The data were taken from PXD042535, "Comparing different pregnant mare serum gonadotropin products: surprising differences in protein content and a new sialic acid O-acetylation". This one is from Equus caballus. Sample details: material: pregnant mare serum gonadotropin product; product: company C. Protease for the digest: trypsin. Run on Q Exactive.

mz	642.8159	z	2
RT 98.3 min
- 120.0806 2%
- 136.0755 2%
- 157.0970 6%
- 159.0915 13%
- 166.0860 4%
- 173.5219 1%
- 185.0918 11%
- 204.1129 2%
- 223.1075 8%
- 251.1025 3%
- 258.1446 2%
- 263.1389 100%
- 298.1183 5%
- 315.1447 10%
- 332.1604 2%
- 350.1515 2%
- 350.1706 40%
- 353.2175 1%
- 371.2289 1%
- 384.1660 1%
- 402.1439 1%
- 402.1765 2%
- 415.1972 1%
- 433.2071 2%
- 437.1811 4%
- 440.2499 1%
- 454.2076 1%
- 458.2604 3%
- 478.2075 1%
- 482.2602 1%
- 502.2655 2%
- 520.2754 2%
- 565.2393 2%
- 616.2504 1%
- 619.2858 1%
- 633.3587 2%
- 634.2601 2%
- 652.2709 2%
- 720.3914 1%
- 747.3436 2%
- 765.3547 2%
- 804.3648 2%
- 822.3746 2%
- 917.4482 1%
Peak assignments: y1 +F 166.09, y2 +P 263.14, y3 +S 350.17, y5 +GI 520.28, y6 +L 633.36, y7 +S 720.39, b2 +SY 251.10, b3 +W 437.18, b4 +Q 565.24, b5 +S 652.27, b6 +L 765.35, b7 +G 822.37, y3-H2O 332.16, y5-H2O 502.27, b5-H2O 634.26, b6-H2O 747.34, b7-H2O 804.36, b8-H2O 917.45, a2 223.11, int SP-CO 157.10, int SP 185.09, int SLG 258.14, int WQ 315.14, int YW 350.15, int SLGI 371.23, int WQS-H2O 384.17, int WQS 402.18, int YWQ 478.21, immonium F 120.08, immonium Y 136.08, immonium W 159.09
Sequences that fit:
1. SYWQSLGISPF (prob. 0.99)
Modifications: none
Theoretical neutral mass: 1283.6186 Da
Bond coverage: 9 of 10
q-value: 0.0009
Protein match: Transthyretin (TTR, F6UL68)
Protein positions: 97-107
Organism: Equus caballus
Observed mass: 1283.617 Da
Order not shown by the fragments: S1-Y2